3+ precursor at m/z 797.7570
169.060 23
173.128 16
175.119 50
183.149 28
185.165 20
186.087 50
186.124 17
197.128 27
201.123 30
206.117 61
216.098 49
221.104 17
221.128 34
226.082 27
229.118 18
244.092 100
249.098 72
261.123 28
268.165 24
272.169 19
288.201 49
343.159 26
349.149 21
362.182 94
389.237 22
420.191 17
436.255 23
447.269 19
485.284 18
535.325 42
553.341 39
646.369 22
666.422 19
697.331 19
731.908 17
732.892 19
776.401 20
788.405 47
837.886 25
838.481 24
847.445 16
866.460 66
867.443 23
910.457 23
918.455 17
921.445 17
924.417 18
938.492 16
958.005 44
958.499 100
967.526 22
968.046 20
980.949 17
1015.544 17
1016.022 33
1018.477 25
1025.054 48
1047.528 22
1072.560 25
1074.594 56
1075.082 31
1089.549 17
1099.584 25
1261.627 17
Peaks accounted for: 389.24 (y3 +LEK); 1099.58 (y10); 731.91 (y13^2 +HLL); 967.53 (y17^2); 1025.05 (y18^2 +D); 1074.59 (y19^2 +V); 244.09 (b2 +NE); 343.16 (b3 +V); 226.08 (b2-H2O); 216.10 (a2)
Peptide call: NEVDMQVLHLLGPKLEADLEK 90%
PTMs: none
Chemical formula: C105H175N27O34S
Share of listed intensity explained: 20%
Bonds covered: 6 of 20
Protein match: Glutamine--tRNA ligase (QARS1, P47897)
Residues: 167-187
Measured neutral mass: 2390.249 Da
Residues whose order the peaks leave open: N1-E2, M5-L8, H9-L11, G12-D18, L19-K21

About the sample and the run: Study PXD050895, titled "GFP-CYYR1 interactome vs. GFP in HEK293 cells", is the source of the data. Species: Homo sapiens. The sample: strain: HEK293; material: cell lysate; extract: GFP-Trap affinity pull-down. The enzyme used for digestion was trypsin. Acquired on Q Exactive HF-X with HCD.